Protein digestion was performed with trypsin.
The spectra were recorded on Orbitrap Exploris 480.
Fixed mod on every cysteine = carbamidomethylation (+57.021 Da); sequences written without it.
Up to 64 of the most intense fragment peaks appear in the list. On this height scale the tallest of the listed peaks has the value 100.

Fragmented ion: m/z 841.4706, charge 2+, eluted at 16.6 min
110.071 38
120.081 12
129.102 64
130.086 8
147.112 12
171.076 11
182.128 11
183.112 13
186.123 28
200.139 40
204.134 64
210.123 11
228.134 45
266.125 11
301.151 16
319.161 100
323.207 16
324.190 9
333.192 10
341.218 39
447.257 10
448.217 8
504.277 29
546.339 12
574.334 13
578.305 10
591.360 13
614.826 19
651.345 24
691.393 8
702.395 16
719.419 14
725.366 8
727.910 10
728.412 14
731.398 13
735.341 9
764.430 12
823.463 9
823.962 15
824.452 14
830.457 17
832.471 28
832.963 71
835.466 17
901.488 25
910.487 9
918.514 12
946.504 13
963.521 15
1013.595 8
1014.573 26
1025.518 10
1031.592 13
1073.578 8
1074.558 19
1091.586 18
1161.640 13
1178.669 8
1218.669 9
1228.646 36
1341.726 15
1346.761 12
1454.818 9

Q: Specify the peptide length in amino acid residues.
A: Its length is 15 residues.

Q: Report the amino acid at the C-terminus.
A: That is lysine (K).

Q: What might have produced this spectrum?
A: QVLLHQQALFGKN[+0.9840]GK
Match confidence: very high
Next best: none in contention

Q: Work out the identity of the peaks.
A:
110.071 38 Imm-H
120.081 12 Imm-F
129.102 64 y1-H2O
130.086 8 y1-NH3
147.112 12 y1
171.076 11 n/a
182.128 11 n/a
183.112 13 n/a
186.123 28 y2-H2O
200.139 40 a2
204.134 64 y2
210.123 11 b2-H2O
228.134 45 b2
266.125 11 internal HQ
301.151 16 y3-H2O
319.161 100 y3
323.207 16 b3-H2O
324.190 9 b3-NH3
333.192 10 internal FGK
341.218 39 b3
447.257 10 y4
448.217 8 internal FGKN[+0.9840]
504.277 29 y5
546.339 12 n/a
574.334 13 b5-NH3
578.305 10 n/a
591.360 13 b5
614.826 19 y11(2+)
651.345 24 y6
691.393 8 n/a
702.395 16 b6-NH3
719.419 14 b6
725.366 8 n/a
727.910 10 y13(2+)
728.412 14 y13(2+) M+1
731.398 13 b13-NH3(2+)
735.341 9 n/a
764.430 12 y7
823.463 9 n/a
823.962 15 n/a
824.452 14 n/a
830.457 17 b7-NH3
832.471 28 precursor-H2O(2+)
832.963 71 precursor-NH3(2+)
835.466 17 y8
901.488 25 b8-NH3
910.487 9 n/a
918.514 12 b8
946.504 13 y9-NH3
963.521 15 y9
1013.595 8 b9-H2O
1014.573 26 b9-NH3
1025.518 10 n/a
1031.592 13 b9
1073.578 8 n/a
1074.558 19 y10-NH3
1091.586 18 y10
1161.640 13 b10-NH3
1178.669 8 b10
1218.669 9 b11-NH3
1228.646 36 y11
1341.726 15 y12
1346.761 12 b12-NH3
1454.818 9 y13

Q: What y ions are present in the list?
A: y1, y2, y3, y4, y5, y6, y7, y8, y9, y10, y11, y12 and y13.